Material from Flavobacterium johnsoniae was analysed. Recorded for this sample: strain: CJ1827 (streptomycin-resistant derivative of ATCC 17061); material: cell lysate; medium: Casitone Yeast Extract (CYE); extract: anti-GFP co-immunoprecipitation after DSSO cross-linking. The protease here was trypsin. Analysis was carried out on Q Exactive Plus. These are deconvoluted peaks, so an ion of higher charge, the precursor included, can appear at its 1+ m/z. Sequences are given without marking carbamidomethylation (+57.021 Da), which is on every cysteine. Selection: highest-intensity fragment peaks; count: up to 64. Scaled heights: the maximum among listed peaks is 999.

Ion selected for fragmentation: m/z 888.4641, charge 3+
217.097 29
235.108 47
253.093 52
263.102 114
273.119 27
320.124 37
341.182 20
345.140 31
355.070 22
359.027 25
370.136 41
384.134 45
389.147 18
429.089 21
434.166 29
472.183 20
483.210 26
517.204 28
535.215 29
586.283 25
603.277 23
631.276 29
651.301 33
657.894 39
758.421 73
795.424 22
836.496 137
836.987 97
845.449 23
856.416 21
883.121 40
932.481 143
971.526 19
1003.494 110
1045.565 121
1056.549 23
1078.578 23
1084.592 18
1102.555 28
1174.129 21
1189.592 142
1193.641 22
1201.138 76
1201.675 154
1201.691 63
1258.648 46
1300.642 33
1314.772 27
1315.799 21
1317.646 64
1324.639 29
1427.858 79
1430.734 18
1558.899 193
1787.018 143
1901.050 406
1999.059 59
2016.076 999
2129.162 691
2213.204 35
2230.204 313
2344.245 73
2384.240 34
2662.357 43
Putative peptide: VSLNDKISIDFINEVLFEYEFK as its M+1 isotope [0.35]
Peak annotations:
* 586.283 = y4
* 1317.646 = y10
* 1430.734 = y11
* 1258.648 = b21^2
* 1056.549 = y8-H2O
* 1300.642 = y10-NH3